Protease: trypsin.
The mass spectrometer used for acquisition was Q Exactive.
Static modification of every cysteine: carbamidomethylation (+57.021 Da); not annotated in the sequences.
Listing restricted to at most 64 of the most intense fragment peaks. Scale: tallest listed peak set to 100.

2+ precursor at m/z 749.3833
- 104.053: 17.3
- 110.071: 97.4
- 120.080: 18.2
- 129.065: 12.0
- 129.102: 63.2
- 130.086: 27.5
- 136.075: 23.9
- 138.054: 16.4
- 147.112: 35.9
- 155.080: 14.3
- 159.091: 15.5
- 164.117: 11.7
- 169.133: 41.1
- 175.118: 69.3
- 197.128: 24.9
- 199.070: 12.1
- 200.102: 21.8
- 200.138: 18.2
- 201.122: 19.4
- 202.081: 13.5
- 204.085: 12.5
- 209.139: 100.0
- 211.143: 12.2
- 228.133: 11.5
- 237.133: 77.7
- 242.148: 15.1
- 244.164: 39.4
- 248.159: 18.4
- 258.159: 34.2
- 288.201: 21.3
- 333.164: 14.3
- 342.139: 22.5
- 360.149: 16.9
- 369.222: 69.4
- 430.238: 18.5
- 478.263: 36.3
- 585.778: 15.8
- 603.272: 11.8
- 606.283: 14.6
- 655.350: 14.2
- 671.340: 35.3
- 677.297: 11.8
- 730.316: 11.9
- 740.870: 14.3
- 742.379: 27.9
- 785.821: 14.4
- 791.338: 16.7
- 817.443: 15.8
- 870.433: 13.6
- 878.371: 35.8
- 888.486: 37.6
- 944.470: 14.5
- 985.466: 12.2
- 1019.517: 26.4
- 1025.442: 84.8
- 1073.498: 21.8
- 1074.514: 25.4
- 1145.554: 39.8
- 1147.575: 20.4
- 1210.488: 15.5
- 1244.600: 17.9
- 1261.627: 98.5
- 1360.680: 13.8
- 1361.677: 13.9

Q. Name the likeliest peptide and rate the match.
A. HVNQMAANVVASTR
Est. probability: 99%
Other contenders: none close

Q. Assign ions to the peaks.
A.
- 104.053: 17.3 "immonium M"
- 110.071: 97.4 "immonium H"
- 120.080: 18.2 "?"
- 129.065: 12.0 "?"
- 129.102: 63.2 "?"
- 130.086: 27.5 "?"
- 136.075: 23.9 "?"
- 138.054: 16.4 "?"
- 147.112: 35.9 "?"
- 155.080: 14.3 "?"
- 159.091: 15.5 "?"
- 164.117: 11.7 "?"
- 169.133: 41.1 "?"
- 175.118: 69.3 "y1+"
- 197.128: 24.9 "?"
- 199.070: 12.1 "?"
- 200.102: 21.8 "?"
- 200.138: 18.2 "?"
- 201.122: 19.4 "?"
- 202.081: 13.5 "?"
- 204.085: 12.5 "?"
- 209.139: 100.0 "a2+"
- 211.143: 12.2 "?"
- 228.133: 11.5 "?"
- 237.133: 77.7 "b2+"
- 242.148: 15.1 "?"
- 244.164: 39.4 "?"
- 248.159: 18.4 "?"
- 258.159: 34.2 "y2-H2O+"
- 288.201: 21.3 "?"
- 333.164: 14.3 "b3-H2O+"
- 342.139: 22.5 "?"
- 360.149: 16.9 "?"
- 369.222: 69.4 "?"
- 430.238: 18.5 "?"
- 478.263: 36.3 "?"
- 585.778: 15.8 "?"
- 603.272: 11.8 "?"
- 606.283: 14.6 "?"
- 655.350: 14.2 "?"
- 671.340: 35.3 "?"
- 677.297: 11.8 "?"
- 730.316: 11.9 "?"
- 740.870: 14.3 "prec-NH3++"
- 742.379: 27.9 "?"
- 785.821: 14.4 "?"
- 791.338: 16.7 "?"
- 817.443: 15.8 "y8+"
- 870.433: 13.6 "?"
- 878.371: 35.8 "?"
- 888.486: 37.6 "y9+"
- 944.470: 14.5 "?"
- 985.466: 12.2 "?"
- 1019.517: 26.4 "y10+"
- 1025.442: 84.8 "?"
- 1073.498: 21.8 "?"
- 1074.514: 25.4 "?"
- 1145.554: 39.8 "?"
- 1147.575: 20.4 "y11+"
- 1210.488: 15.5 "?"
- 1244.600: 17.9 "y12-NH3+"
- 1261.627: 98.5 "y12+"
- 1360.680: 13.8 "y13+"
- 1361.677: 13.9 "y13+ iso1"